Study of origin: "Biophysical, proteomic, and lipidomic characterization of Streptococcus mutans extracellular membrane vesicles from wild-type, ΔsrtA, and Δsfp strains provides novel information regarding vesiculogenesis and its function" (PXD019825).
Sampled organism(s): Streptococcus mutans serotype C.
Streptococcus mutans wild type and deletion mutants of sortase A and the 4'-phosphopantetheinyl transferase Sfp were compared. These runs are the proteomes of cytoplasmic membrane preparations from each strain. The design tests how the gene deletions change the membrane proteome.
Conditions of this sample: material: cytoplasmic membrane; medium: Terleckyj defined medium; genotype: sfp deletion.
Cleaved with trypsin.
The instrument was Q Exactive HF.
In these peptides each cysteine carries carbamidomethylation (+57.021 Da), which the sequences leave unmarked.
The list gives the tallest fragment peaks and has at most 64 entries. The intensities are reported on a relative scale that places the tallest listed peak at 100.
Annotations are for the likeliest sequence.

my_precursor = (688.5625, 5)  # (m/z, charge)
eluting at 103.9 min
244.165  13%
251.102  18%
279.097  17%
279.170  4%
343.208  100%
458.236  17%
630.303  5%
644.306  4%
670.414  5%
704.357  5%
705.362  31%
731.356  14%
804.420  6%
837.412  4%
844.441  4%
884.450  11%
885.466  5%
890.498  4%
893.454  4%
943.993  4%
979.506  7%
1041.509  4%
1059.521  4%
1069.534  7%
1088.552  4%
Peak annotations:
m/z 705.36: y7+
m/z 804.42: y8+ +V
m/z 1088.55: y10+ +HF
m/z 893.45: y16++
m/z 943.99: y17++ +T
m/z 979.51: y18++ +A
m/z 884.45: b9+
m/z 1069.53: b12+ +AGG
Assignment: SFTGHLLGAAGGVEAIATIEAIRN(deam)HFVPMTAGTK (confidence 0.50)